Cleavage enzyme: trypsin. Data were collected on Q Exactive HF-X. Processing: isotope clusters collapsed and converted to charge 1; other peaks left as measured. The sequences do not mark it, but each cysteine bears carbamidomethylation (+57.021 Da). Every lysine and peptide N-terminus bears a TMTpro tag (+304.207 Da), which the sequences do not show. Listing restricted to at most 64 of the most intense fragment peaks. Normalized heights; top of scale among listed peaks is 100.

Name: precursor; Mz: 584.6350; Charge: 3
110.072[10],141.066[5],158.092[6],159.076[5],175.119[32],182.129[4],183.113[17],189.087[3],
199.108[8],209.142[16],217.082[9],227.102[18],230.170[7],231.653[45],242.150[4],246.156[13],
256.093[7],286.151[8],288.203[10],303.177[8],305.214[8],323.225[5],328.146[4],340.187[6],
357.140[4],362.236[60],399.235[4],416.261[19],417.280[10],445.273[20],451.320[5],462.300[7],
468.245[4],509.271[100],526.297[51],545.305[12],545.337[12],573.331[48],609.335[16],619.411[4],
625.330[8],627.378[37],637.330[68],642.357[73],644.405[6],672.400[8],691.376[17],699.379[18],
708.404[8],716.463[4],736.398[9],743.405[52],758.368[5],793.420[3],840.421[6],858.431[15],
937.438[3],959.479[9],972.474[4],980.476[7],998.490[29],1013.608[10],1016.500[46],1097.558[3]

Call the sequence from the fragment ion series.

The 3+ precursor at m/z 584.6350 corresponds to a neutral mass of 1750.883 Da.

Series: y; read from: C-terminus; start: water plus a proton (19.018):
y1 175.119: +156.101 = R
y2 303.177: +128.058 = Q
y3 416.261: +113.084 = L/I
y4 545.305: +129.044 = E
y5 642.357: +97.052 = P
y6 743.405: +101.048 = T
y7 858.431: +115.026 = D
y8 959.479: +101.048 = T
y9 1016.500: +57.021 = G
From: last y ion; to: whole peptide (MH+); difference: 735.39 = a gap (residues unknown)

From the N-terminus, the b series, with one proton (1.007) as its origin:
b1 362.236: +361.229 = G with the terminal +304.21
b2 509.271: +147.035 = M(+15.99)
b3 637.330: +128.059 = Q
b4 736.398: +99.068 = V
b5 793.420: +57.022 = G

GM[Oxidation]QVGTDTPEIQR matches; calculated mass 1750.884 Da. The steps do not tell L from I, so the letters chosen there are not shown by the ladders.

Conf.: very strong, 99%
Peak annotations:
141.066: internal GT-H2O
158.092: y1-NH3
159.076: internal GT
175.119: y1
189.087: internal TD-CO
199.108: internal TP
217.082: internal TD
227.102: internal PE
242.150: internal IQ
286.151: y2-NH3
303.177: y2
305.214: whole tag
340.187: internal PEI
362.236: b1
399.235: y3-NH3
416.261: y3
445.273: b2-CH4SO
468.245: internal PEIQ
509.271: b2
545.305: y4
573.331: b3-CH4SO
609.335: a3
625.330: y5-NH3
637.330: b3
642.357: y5
672.400: b4-CH4SO
708.404: a4
736.398: b4
743.405: y6
793.420: b5
840.421: y7-H2O
858.431: y7
959.479: y8
998.490: y9-H2O
1016.500: y9
1097.558: y10-H2O